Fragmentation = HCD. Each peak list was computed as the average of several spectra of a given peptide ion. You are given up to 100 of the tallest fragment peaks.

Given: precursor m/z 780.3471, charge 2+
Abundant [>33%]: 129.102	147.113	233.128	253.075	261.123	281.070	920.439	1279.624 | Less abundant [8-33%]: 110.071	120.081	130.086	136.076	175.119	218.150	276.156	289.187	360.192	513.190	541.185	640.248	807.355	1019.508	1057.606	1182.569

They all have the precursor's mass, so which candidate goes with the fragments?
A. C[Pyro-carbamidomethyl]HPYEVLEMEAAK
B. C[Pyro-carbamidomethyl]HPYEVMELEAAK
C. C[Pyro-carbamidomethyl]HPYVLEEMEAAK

Candidate C. b and y ions that find a matching peak: 8 for A, 8 for B and 11 for C.

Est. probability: 99%
Ion assignments: immonium H at 110.071, y1-H2O at 129.102, y1-NH3 at 130.086, immonium Y at 136.076, y1 at 147.113, y2 at 218.150, int PY-CO at 233.128, a2 at 253.075, int PY at 261.123, b2 at 281.070, y3 at 289.187, int PYV at 360.192, a4 at 513.190, b4 at 541.185, b5 at 640.248, y7 at 807.355, y8 at 920.439, y9 at 1019.508, y10 at 1182.569, y11 at 1279.624